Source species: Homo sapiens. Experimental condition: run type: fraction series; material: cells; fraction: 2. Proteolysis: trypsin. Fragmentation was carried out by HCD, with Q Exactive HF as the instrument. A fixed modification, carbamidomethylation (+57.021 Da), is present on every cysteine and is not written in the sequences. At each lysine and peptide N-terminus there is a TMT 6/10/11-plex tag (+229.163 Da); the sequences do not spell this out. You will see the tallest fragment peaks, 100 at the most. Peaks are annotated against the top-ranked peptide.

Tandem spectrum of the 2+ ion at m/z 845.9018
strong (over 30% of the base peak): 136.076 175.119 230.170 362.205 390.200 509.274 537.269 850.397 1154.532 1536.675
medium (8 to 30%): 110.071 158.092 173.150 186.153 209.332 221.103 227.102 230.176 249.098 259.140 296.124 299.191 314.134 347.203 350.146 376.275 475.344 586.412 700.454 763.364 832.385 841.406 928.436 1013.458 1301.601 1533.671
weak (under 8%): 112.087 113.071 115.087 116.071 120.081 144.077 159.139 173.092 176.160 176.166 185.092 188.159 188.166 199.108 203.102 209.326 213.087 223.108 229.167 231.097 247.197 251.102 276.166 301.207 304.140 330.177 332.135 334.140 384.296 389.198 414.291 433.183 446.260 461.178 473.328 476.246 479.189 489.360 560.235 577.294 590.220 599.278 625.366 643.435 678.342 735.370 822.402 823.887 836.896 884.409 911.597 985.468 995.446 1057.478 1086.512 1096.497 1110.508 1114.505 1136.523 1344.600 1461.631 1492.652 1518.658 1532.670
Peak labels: y1 = 175.119, y2 = 276.166, y3 = 347.203, y4 = 476.246, y5 = 577.294, y6 = 678.342, y7 = 841.406, y8 = 928.436, y9 = 1057.478, y10 = 1154.532, y11 = 1301.601, b1 = 390.200, b2 = 537.269, b4 = 763.364, b5 = 850.397, b6 = 1013.458, b7 = 1114.505, b9 = 1344.600, y1-NH3 = 158.092, y2-NH3 = 259.140, y3-NH3 = 330.177, y10-H2O = 1136.523, b5-H2O = 832.385, b6-H2O = 995.446, b7-H2O = 1096.497, a1 = 362.205, a2 = 509.274, a4 = 735.370, a5 = 822.402, a6 = 985.468, a7 = 1086.512, p-H2O²⁺ = 836.896, int(AT) = 173.092, int(TT-H2O) = 185.092, int(PE-CO) = 199.108, int(TT) = 203.102, int(TE-H2O) = 213.087, int(SY-CO) = 223.108, int(PE) = 227.102, int(TE) = 231.097, int(SY) = 251.102, int(PES-H2O) = 296.124, int(PES) = 314.134, R-NH3 immonium = 112.087, F immonium = 120.081, Y immonium = 136.076, whole tag = 230.170
Rank 1: CFPESYTTEATR, 99%
Molecular formula: C70[13C]4H112N17[15N]O25S; Precursor mass error: +1.1 ppm; Matched intensity: 64%; Protein: Bleomycin hydrolase (BLMH, Q13867); Organism: Homo sapiens; Order not shown by the fragments: none